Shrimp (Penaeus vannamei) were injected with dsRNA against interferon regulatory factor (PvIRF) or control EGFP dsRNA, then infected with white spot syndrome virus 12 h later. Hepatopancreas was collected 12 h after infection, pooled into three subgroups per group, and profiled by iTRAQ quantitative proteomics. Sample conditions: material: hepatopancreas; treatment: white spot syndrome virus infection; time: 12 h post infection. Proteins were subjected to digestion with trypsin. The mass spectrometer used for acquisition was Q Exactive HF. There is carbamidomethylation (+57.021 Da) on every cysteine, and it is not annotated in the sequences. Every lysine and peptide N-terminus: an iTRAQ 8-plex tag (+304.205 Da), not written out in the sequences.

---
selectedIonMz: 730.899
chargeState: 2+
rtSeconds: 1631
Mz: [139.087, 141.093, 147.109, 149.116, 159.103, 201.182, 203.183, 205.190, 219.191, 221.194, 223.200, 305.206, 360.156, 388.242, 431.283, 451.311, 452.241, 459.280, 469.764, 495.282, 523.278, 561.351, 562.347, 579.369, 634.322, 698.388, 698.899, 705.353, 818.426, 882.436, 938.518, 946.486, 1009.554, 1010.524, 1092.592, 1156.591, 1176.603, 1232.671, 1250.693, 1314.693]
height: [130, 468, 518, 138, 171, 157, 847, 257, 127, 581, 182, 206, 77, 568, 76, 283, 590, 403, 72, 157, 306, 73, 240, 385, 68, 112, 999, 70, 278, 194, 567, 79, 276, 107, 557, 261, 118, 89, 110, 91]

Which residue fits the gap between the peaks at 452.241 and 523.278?
The interval measures 71.037 and matches alanine (A), residue mass 71.037.

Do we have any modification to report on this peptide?
Yes, the peptide bears oxidation on M1.

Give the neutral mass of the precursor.
1459.783 Da [(m/z − 1.00728) × 2].

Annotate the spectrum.
451.31 y1, 579.37 y2, 938.52 y5, 469.76 y5++, 1009.55 y6, 452.24 b1, 523.28 b2, 882.44 b5, 562.35 y2-NH3, 459.28 b2-CH4SO, 818.43 b5-CH4SO, 946.49 b6-CH4SO, 495.28 a2, 698.90 prec-CH4SO++

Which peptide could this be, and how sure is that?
{"M[+15.9949]APFDQK": 0.98}

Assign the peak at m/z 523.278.
m/z 523.278 is identified as b2, representing the first 2 residues (MA), charge 1+.

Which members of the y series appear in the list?
y1, y2, y5 and y6.

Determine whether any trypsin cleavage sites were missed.
None present.

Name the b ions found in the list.
b1, b2 and b5.